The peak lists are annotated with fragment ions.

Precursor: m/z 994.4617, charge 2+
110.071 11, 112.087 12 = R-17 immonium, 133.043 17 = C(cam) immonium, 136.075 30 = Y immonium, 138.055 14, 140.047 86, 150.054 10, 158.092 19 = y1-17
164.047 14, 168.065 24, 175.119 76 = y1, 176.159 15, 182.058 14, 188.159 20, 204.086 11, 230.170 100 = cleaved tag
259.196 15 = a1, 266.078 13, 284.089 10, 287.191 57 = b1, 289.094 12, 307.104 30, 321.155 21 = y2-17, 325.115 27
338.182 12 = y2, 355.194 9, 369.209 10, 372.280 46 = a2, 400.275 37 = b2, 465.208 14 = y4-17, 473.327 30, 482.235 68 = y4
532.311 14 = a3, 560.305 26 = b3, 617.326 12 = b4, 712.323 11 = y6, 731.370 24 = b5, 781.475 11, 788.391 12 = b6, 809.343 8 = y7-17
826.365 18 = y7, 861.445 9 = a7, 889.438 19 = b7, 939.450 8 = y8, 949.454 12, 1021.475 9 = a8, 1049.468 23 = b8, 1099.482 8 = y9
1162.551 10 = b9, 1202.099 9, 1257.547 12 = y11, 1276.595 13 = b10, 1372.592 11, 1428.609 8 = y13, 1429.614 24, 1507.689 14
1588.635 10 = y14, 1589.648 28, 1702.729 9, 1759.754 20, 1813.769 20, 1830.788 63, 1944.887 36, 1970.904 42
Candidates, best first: {"[TMT6plex]-GLC[Carbamidomethyl]GNGTC[Carbamidomethyl]INTEGSYR": "99%"}
Modified residues: a TMT 6/10/11-plex tag on the N-terminus, carbamidomethylation on C3 and carbamidomethylation on C8
Molecular formula: C77[13C]4H131N24[15N]O29S2
Calculated monoisotopic mass: 1986.9090 Da
Precursor mass error: -0.1 ppm
Bonds covered: 13 of 15
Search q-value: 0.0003
Source protein: Uncharacterized protein (NEMVEDRAFT_v1g212, A7SBZ1)
Position in protein: 131-146
Observed mass: 1986.909 Da
Stretches of unproven order: T11-E12, G13-S14

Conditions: The sample material stems from Nematostella vectensis. Recorded for this sample: material: decellularized mesoglea (extracellular matrix). The peptides result from digestion with trypsin. Which instrument? Q Exactive.